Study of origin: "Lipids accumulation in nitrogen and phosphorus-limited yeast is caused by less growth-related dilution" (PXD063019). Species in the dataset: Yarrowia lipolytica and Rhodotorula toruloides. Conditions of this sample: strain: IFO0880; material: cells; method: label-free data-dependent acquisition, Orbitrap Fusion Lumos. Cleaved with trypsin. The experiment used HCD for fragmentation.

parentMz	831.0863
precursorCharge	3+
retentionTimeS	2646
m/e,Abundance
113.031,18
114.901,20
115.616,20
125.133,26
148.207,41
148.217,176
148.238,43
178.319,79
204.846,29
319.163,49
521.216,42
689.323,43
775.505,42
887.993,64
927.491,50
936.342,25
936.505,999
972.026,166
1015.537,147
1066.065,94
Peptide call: GDSTTSAPLPGSSTGVHTALPRPER (prob. 60%); or something unlisted (prob. 40%)
What each peak is: 936.505 -> y18^2, 972.026 -> y19^2, 1015.537 -> y20^2, 1066.065 -> y21^2